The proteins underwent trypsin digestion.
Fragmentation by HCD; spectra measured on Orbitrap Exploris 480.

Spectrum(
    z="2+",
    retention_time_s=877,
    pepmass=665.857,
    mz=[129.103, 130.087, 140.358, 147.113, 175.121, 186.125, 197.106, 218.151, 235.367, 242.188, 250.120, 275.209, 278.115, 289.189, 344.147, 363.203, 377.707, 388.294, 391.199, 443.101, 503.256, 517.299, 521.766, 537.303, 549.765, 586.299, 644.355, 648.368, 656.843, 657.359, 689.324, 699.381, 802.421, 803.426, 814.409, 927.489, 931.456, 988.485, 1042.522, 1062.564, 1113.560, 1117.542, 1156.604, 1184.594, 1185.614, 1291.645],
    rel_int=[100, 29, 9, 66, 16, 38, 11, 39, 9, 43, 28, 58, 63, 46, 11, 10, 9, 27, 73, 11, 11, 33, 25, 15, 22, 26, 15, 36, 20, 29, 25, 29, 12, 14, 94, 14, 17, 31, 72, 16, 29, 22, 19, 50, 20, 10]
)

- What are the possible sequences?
  GRETAAIDLDAAK (99%)

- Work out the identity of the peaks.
  * 129.103 = y1-H2O
* 814.409 = b8
* 1042.522 = b10
* 147.113 = y1
* 1184.594 = b12
* 289.189 = y3
* 218.151 = y2
* 517.299 = y5
* 1113.560 = b11
* 130.087 = y1-NH3
* 699.381 = b7
* 586.299 = b6
* 521.766 = b10^2
* 656.843 = prec-H2O^2
* 1156.604 = a12
* 927.489 = b9
* 344.147 = internal-DLD
* 197.106 = b2-NH3

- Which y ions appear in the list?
  y1, y2, y3 and y5.